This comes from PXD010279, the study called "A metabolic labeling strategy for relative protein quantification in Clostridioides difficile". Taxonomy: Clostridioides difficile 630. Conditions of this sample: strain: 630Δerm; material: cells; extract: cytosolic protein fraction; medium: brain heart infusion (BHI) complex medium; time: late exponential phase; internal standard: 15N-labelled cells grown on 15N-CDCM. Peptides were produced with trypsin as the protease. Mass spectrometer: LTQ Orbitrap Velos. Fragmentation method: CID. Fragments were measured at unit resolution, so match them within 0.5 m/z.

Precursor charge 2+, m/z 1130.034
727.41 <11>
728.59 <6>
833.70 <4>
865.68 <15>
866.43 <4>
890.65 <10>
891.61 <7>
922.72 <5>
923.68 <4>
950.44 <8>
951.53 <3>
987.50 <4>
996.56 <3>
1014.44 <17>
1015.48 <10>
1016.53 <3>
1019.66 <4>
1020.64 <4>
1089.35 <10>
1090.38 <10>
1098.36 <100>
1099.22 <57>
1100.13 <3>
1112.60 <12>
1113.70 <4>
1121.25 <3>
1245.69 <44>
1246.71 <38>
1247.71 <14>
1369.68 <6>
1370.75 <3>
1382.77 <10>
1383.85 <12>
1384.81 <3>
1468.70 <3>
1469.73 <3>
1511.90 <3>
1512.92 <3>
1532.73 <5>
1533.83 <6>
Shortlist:
* ATLEDAM[+15.9949]EHPEEYPQLTIR (high, 99%)
Modifications: oxidation on M7; Calculated mass: 2258.0525 Da; Intensity explained: 43%; Cleavages seen: 8 of 18; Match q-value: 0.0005; Source protein: Formate acetyltransferase (plfB, Q189V5); Precursor neutral mass: 2258.053 Da
Peak labels:
y6: 727.41
y6 isotope: 728.59
y14^2: 865.68
y7: 890.65
y7 isotope: 891.61
y16^2: 987.50
b9-H2O: 996.56
b9: 1014.44
b9 isotope: 1015.48
y8: 1019.66
prec-H2O^2: 1121.25
y10: 1245.69
y10 isotope: 1246.71
b12: 1369.68
b12 isotope: 1370.75
y11: 1382.77
y12: 1511.90
y12 isotope: 1512.92
b13: 1532.73